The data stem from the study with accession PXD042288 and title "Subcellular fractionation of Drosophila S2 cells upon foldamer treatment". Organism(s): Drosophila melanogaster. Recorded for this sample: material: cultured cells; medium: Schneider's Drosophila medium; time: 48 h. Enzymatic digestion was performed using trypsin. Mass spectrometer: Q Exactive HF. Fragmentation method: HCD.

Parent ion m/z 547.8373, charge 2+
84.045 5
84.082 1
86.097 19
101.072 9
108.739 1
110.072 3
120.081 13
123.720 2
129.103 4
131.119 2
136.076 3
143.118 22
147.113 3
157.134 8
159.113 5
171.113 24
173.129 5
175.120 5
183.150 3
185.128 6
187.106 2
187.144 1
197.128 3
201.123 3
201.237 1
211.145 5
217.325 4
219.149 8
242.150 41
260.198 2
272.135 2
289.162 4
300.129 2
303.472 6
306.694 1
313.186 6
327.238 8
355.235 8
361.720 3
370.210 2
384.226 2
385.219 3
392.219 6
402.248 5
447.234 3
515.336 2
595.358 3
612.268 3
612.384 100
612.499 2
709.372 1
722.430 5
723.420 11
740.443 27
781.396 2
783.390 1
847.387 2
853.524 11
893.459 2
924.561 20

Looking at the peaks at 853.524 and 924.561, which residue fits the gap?
The two peaks differ by 71.037; this matches alanine (A), residue mass 71.037.

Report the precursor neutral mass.
Using (m/z − 1.00728) × 2, the mass is 1093.660 Da.

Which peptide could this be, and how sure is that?
AVALQPIINR (confident)

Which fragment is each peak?
84.045	Q-17 immonium
86.097	L/I immonium
101.072	Q immonium
143.118	a2
157.134	internal-AL-28
171.113	b2
175.120	y1
183.150	internal-PI-28
185.128	internal-AL
211.145	internal-PI
242.150	b3
272.135	y2-17
289.162	y2
306.694	y5(2+)
313.186	internal-ALQ
327.238	a4
355.235	b4
385.219	y3-17
402.248	y3
515.336	y4
595.358	y5-17
612.384	y5
723.420	y6-17
740.443	y6
853.524	y7
924.561	y8

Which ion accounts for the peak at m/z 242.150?
That's b3 at m/z 242.150, in other words the first 3 residues (AVA), charge 1+.

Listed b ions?
b2, b3 and b4.

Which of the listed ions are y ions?
y1, y2, y3, y4, y5, y6, y7 and y8.